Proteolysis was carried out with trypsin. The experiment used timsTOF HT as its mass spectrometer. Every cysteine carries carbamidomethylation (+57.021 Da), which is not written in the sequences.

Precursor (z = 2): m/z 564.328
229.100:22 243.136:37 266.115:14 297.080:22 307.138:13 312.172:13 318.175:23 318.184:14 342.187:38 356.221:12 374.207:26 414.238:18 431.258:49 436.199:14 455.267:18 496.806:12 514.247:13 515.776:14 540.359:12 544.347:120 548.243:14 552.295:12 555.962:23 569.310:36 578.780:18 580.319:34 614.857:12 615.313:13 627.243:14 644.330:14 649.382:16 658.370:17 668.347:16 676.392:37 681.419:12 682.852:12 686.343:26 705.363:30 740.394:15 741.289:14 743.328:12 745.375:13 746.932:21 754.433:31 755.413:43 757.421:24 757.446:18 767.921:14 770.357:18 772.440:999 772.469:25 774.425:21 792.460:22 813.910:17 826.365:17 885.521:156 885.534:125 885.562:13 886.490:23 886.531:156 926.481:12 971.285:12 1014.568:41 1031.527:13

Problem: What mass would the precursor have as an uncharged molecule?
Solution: The value is 1126.641 Da, the product of (m/z − 1.00728) and 2.

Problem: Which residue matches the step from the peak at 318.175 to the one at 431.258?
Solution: Measured gap 113.083 versus residue mass 113.084: a match to leucine or isoleucine (L/I).

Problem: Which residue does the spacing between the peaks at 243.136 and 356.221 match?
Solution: Between the peaks lies a gap of 113.085, matching leucine or isoleucine (L/I), for which the residue mass is 113.084.

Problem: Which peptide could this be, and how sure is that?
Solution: IEIPMIINGK, confident, 99%

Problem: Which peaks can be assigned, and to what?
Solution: internal PM (229.10) | b2 (243.14) | y3 (318.18) | internal IPM (342.19) | b3 (356.22) | y4-NH3 (414.24) | y4 (431.26) | internal IPMI (455.27) | y5 (544.35) | internal PMIIN (569.31) | y6-NH3 (658.37) | y7-NH3 (755.41) | y7 (772.44) | b7-H2O (792.46) | y8 (885.52) | y9 (1014.57)

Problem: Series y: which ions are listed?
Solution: y3, y4, y5, y7, y8 and y9.

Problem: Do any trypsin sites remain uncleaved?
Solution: None were missed.